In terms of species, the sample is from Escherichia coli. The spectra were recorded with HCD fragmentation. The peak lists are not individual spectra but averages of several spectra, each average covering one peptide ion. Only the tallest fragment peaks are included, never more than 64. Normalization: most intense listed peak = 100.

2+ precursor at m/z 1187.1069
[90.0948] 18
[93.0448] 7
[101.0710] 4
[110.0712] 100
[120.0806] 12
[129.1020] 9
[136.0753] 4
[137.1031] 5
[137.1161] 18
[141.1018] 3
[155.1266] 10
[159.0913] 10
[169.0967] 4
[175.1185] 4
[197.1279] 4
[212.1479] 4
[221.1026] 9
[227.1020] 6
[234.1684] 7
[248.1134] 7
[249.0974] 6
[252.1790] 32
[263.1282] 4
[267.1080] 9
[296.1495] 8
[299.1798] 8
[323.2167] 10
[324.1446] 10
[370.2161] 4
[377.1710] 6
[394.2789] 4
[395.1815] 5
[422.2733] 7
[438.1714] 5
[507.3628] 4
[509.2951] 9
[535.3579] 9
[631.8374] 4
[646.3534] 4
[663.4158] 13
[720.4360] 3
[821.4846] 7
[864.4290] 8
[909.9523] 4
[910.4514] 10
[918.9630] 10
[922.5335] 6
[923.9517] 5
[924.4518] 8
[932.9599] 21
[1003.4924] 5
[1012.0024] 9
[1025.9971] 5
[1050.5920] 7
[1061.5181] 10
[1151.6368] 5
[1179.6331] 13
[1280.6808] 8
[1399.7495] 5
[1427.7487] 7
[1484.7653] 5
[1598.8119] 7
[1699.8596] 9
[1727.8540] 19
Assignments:
- 155.1266: y1
- 252.1790: y2
- 509.2951: y4
- 646.3534: y5
- 422.2733: b4
- 535.3579: b5
- 663.4158: b6
- 720.4360: b7
- 821.4846: b8
- 922.5335: b9
- 1050.5920: b10
- 1179.6331: b11
- 1280.6808: b12
- 1427.7487: b13
- 1484.7653: b14
- 1598.8119: b15
- 1727.8540: b16
- 864.4290: b16(2+)
- 932.9599: b17(2+)
- 1025.9971: b18(2+)
- 1061.5181: b19(2+)
- 137.1161: y1-H2O
- 234.1684: y2-H2O
- 631.8374: b12-H2O(2+)
- 923.9517: b17-H2O(2+)
- 924.4518: b17-NH3(2+)
- 394.2789: a4
- 507.3628: a5
- 1151.6368: a11
- 1399.7495: a13
- 1699.8596: a16
- 141.1018: int AP-CO
- 169.0967: int AP
- 249.0974: int EH-H2O
- 267.1080: int EH
- 296.1495: int HW-CO
- 324.1446: int HW
- 395.1815: int HWA
- 438.1714: int GNEH
- 101.0710: immonium Q
- 110.0712: immonium H
- 120.0806: immonium F
- 159.0913: immonium W
Candidates:
1. R[Label:13C(6)15N(4)]VGVLQGTTQETFGNEHWAPK[Label:13C(6)15N(2)], 99%
Elemental formula: C92[13C]12H159N25[15N]6O32 | Theoretical neutral mass: 2372.1992 Da | Cleavages seen: 17 of 20 | Protein: Histidine-binding periplasmic protein (hisJ, P0AEU0) | Residues: 135-155